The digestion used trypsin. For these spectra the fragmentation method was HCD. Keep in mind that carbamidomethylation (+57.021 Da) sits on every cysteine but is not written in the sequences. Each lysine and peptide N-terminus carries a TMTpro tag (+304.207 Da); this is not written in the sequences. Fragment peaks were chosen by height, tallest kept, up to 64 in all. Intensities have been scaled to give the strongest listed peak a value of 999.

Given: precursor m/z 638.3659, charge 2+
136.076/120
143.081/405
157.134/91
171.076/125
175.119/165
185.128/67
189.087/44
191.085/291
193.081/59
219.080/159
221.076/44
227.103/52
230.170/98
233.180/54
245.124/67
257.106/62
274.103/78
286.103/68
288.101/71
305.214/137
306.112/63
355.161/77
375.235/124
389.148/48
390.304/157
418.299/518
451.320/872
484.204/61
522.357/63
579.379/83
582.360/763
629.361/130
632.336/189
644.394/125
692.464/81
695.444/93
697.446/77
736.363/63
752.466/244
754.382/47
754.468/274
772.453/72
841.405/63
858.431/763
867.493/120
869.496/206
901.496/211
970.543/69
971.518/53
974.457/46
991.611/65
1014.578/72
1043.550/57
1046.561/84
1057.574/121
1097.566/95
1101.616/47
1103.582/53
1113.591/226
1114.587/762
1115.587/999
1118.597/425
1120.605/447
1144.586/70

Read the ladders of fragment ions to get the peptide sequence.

At charge 2+, a precursor m/z of 638.3659 gives a neutral mass of 1274.717 Da.

Stepping through the y ions from the C-terminus, beginning from water plus a proton (19.018):
y1 175.119: +156.101 = R
y3 375.235: +200.116 = a gap, perhaps L/I + S, or T + V
y5 632.336: +257.101 = a gap, perhaps A + W, or C(+57.02) + P, or E + Q
y7 858.431: +226.095 = a gap, perhaps E + P
Gap between the last y ion and the whole peptide (MH+): 417.29 = L/I with the terminal +304.21

b-ion ladder, read starting at the N-terminus, from a single proton (1.007):
b1 418.299: +417.292 = L/I with the terminal +304.21
b3 644.394: +226.095 = a gap, perhaps E + P
b4 772.453: +128.059 = Q
b5 901.496: +129.043 = E
b6 1014.578: +113.082 = L/I
b7 1101.616: +87.038 = S
Last b ion to MH+ minus water: 156.10 = R

That gives L(226.095 Da)QELSR; these steps do not settle the rest. Each L may be isoleucine.

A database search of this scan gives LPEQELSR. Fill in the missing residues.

PE accounts for the 226.095 gap (calc. 226.095).
The peptide's calculated mass is 1274.716 Da.

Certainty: 0.98
Peak labels: 175.119 = y(1)+, 375.235 = y(3)+, 632.336 = y(5)+, 858.431 = y(7)+, 418.299 = b(1)+, 644.394 = b(3)+, 772.453 = b(4)+, 901.496 = b(5)+, 1014.578 = b(6)+, 1101.616 = b(7)+, 245.124 = y(2)-NH3+, 841.405 = y(7)-NH3+, 390.304 = a(1)+, 629.361 = precursor-H2O++, 355.161 = internal PEQ, 484.204 = internal PEQE, 305.214 = whole tag